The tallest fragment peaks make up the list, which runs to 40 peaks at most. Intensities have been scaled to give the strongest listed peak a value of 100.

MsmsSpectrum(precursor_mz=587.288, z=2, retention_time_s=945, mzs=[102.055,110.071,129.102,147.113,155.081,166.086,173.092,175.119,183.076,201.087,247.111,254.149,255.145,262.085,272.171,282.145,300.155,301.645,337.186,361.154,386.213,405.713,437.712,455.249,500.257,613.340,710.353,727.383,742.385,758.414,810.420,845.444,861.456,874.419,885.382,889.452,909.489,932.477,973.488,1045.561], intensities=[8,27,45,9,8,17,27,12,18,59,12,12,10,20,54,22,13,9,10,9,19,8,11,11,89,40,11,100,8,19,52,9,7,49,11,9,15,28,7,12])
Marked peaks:
727.383,y_6+
500.257,y_4+
201.087,b_2+
272.171,y_2+
810.420,y_7-CH4SO+
874.419,y_7+
613.340,y_5+
173.092,a_2+
282.145,b_3-H2O+
262.085,internal M(ox)N
386.213,y_3+
183.076,b_2-H2O+
909.489,y_8-CH4SO+
300.155,b_3+
175.119,y_1+
247.111,internal VM(ox)
437.712,y_7++
885.382,b_8-NH3+
710.353,y_6-NH3+
255.145,y_2-NH3+
361.154,internal VM(ox)N
405.713,y_7-CH4SO++
102.055,a_1+
973.488,y_8+
Peptide matches:
#1 EAVM(ox)NINNPR, 0.99
PTMs: oxidation on M4; Molecular formula: C47H80N16O17S; Theoretical neutral mass: 1172.5608 Da; Matched intensity: 74%; Order not fixed by the main ion series: E1-A2

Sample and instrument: Organism: Xenopus laevis. Stage NF60 calvaria cleaned with collagenase/trypsin and dried, chondroitinase-treated, then extracted sequentially with 4 M guanidine (E1) and 0.5 M EDTA (E2). SP3 cleanup and trypsin digestion, reversed-phase nanoLC on UltiMate 3000 with Q Exactive HF-X, HCD. Sample details: material: calvaria bone (frontoparietal); time: stage NF60 (metamorphic tadpole). Digest: trypsin. Fragmentation was carried out by HCD, with Q Exactive HF-X as the instrument.